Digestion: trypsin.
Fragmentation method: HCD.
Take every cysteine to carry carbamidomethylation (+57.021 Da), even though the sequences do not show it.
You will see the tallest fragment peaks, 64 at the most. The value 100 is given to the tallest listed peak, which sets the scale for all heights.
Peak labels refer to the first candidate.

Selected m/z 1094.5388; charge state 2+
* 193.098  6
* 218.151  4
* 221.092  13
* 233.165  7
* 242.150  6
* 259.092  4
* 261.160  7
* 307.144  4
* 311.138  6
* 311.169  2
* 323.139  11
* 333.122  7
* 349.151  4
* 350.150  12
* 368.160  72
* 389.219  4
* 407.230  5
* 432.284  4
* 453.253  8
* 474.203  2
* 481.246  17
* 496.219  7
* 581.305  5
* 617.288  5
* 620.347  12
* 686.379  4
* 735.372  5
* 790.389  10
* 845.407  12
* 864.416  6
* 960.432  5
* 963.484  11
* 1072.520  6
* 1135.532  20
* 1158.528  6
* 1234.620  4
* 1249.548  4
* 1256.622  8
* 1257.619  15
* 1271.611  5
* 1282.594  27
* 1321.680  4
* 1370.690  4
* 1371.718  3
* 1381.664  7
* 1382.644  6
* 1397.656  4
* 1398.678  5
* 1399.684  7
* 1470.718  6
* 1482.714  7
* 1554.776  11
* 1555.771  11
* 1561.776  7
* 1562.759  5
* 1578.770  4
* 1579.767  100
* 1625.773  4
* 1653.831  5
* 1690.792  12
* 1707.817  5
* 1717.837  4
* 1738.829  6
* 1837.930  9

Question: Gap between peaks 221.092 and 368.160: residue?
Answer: Delta = 147.068; match: phenylalanine (F) (residue mass 147.068).

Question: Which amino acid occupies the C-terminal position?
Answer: K, lysine.

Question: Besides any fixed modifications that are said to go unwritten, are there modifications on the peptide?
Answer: Yes. Mods: deamidation on Q13.

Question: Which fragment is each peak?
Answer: y2 (218.15) | y4 (432.28) | y6 (620.35) | y7 (735.37) | y8 (864.42) | y9 (963.48) | y11 (1135.53) | y12 (1282.59) | y13 (1381.66) | y14 (1482.71) | y15 (1579.77) | y15++ (790.39) | y16 (1707.82) | b2 (221.09) | b3 (368.16) | b4 (481.25) | b15 (1625.77) | y15-H2O (1561.78) | y15-NH3 (1562.76) | y16-NH3 (1690.79) | y16-H2O++ (845.41) | b3-H2O (350.15) | a2 (193.10) | a4 (453.25) | FI-CO internal (233.17) | IQ internal (242.15) | FI internal (261.16) | YF internal (311.14) | FIQ internal (389.22)

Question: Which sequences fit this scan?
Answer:
1) GYFIQPTVFGDVQ(+0.98)DGMTIAK - secure